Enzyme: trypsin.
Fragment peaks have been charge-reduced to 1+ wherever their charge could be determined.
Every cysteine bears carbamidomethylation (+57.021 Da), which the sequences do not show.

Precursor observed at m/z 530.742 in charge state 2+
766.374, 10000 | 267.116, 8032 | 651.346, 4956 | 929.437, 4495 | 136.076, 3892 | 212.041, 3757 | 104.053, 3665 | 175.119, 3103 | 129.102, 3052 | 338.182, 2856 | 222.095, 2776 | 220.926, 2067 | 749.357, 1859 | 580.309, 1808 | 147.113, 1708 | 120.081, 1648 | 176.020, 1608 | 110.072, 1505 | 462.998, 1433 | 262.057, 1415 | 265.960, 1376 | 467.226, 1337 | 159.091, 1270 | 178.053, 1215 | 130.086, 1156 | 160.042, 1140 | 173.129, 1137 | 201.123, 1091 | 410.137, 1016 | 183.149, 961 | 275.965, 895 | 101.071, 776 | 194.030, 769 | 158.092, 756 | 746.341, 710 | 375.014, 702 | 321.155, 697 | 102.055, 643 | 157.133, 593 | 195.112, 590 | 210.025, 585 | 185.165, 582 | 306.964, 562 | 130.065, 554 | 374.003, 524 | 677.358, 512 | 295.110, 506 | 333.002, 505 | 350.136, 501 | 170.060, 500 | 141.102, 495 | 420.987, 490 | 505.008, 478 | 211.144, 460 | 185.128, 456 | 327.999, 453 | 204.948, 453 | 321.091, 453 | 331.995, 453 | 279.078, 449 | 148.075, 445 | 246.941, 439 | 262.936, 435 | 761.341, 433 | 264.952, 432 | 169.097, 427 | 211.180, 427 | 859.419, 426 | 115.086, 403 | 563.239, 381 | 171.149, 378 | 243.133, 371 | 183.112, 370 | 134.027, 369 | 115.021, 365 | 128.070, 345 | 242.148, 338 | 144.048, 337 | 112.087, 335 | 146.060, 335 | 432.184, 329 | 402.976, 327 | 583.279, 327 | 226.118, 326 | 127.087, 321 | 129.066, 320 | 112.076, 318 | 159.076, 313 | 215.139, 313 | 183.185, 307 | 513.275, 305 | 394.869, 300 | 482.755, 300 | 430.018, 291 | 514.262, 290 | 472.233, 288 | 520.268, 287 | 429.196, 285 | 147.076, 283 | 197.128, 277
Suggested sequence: MYDAIEYR (very high, 99%)
Mods: none | Bonds covered: 7 of 7 | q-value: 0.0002 | Neutral mass: 1059.469 Da | Order not shown by the fragments: none
Peak labels: 175.119 (y(1)); 338.182 (y(2)); 467.226 (y(3)); 580.309 (y(4)); 651.346 (y(5)); 766.374 (y(6)); 929.437 (y(7)); 295.110 (b(2)); 410.137 (b(3)); 158.092 (y(1)-NH3); 321.155 (y(2)-NH3); 267.116 (a(2)); 157.133 (AI-CO internal); 185.128 (AI internal); 215.139 (IE-CO internal); 243.133 (IE internal); 350.136 (YDA internal); 429.196 (DAIE internal); 102.055 (E immonium); 104.053 (M immonium); 112.087 (R-NH3 immonium); 136.076 (Y immonium)